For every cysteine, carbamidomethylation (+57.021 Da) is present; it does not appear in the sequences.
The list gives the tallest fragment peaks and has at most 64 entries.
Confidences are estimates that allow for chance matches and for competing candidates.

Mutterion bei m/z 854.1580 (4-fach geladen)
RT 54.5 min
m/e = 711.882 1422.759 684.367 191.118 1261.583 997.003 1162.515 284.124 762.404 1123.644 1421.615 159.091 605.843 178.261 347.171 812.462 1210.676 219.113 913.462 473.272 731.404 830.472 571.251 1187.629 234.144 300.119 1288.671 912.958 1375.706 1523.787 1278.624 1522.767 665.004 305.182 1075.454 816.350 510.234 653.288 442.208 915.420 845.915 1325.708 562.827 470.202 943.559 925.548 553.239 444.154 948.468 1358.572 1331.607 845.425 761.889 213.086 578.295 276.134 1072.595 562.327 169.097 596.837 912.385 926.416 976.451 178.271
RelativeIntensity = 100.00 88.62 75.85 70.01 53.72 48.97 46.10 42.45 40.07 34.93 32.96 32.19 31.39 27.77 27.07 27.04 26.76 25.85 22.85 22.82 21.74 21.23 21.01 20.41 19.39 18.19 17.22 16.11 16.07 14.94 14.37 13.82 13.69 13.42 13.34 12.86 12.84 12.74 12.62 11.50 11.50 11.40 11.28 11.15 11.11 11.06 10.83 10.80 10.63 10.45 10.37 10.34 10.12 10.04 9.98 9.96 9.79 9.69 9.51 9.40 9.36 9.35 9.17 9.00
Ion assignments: 234.144: y_2 | 305.182: y_3 | 473.272: y_5 | 684.367: y_7 | 812.462: y_8 | 925.548: y_9 | 1123.644: y_11 | 562.327: y_11++ | 1210.676: y_12 | 605.843: y_12++ | 1325.708: y_13 | 1422.759: y_14 | 711.882: y_14++ | 762.404: y_15++ | 912.958: y_17++ | 948.468: y_18++ | 997.003: y_19++ | 665.004: y_19+++ | 219.113: b_2 | 347.171: b_3 | 510.234: b_4 | 976.451: b_8 | 1162.515: b_10 | 1261.583: b_11 | 1421.615: b_12 | 596.837: y_12-H2O++ | 191.118: a_2 | 169.097: int(PA) | 213.086: int(PD) | 276.134: int(FQ) | 284.124: int(PAD) | 300.119: int(PDS) | 444.154: int(CPAD) | 470.202: int(PADW) | 571.251: int(PADWT) | 159.091: imm. W | 562.827: y_11++ M+1 | 913.462: y_17++ M+1
Best match: AFQYVETHGEVCPADWTPDSPTIKPNPAASK
Match probability: 0.99
Modified residues: only the fixed ones | Molecular formula: C152H225N39O49S | Precursor mass error: -0.1 ppm | Matched intensity: 76% | Bonds covered: 20 of 30 | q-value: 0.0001 | From protein: Thioredoxin-dependent peroxide reductase, mitochondrial (PRDX3, A0A8I5N6R9) | Position in protein: 267-297
Probable second peptide in the scan: GQFSTDELVAEVEKR, charge 2, m/z 854.43; its peaks: 731.404: y_6 | 830.472: y_7 | 943.559: y_8 | 1072.595: y_9 | 1187.629: y_10 | 1288.671: y_11 | 1375.706: y_12 | 1522.767: y_13

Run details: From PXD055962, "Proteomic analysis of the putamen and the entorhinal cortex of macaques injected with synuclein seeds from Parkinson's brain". Protein cleavage by trypsin. Instrument: Orbitrap Fusion Lumos, HCD.